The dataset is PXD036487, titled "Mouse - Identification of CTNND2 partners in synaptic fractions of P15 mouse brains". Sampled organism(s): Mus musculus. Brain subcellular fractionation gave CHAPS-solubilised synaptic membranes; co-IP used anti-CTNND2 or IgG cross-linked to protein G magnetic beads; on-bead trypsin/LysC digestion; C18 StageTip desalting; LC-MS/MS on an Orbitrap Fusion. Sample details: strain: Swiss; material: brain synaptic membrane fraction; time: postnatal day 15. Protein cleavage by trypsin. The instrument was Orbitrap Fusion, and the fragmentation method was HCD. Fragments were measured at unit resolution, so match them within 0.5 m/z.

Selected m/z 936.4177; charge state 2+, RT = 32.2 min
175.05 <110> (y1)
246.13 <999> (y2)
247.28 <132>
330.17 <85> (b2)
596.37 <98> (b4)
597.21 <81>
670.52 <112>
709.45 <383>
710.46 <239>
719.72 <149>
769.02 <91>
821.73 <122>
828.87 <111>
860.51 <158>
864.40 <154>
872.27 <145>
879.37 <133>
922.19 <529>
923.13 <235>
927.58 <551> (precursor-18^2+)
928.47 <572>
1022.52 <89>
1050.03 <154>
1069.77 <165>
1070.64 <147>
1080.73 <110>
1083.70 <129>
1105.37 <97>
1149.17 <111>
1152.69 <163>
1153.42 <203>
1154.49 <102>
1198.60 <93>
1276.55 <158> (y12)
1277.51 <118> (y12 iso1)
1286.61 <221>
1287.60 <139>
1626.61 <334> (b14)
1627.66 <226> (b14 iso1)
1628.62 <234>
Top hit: (ac)-MRHEAPMQMASAQDAR (fairly high, 90%)
PTMs: acetylation on the N-terminus | Precursor error: -1.5 ppm | Explained intensity: 33% | Bonds covered: 4 of 15 | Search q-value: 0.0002 | From protein: Ras-related protein Rab-3C (Rab3c, P62823) | Location: 1-16 | Organism: Mus musculus | Observed mass: 1870.821 Da